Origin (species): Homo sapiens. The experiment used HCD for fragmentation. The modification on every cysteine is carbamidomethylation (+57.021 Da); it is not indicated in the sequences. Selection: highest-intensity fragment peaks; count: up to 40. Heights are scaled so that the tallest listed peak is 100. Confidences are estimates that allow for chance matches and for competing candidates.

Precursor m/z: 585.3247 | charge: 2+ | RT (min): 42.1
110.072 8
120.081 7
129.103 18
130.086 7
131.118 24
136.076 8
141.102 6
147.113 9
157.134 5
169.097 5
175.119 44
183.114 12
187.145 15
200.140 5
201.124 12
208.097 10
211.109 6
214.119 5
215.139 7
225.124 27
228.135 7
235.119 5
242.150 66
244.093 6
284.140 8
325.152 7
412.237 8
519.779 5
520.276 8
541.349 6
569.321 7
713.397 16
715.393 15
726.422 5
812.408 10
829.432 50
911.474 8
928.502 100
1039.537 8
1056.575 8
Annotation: 175.119 y1 +R, 715.393 y5, 829.432 y6 +N, 928.502 y7 +V, 242.150 b2 +IQ, 569.321 y4-NH3, 812.408 y6-NH3, 911.474 y7-NH3, 1039.537 y8-NH3, 519.779 y8-H2O 2+, 520.276 y8-NH3 2+, 225.124 b2-NH3, 200.140 internal QV-CO, 214.119 internal VN, 228.135 internal QV, 244.093 internal NE, 284.140 internal PW, 412.237 internal PWK
Hits: {"IQVNEPWKR": "confident"}
Chemical formula: C53H84N16O14
Calculated mass: 1168.6353 Da
Matched intensity: 65%
Organism: Homo sapiens
Neutral mass: 1168.635 Da
Order not shown by the fragments: I1-Q2, E5-K8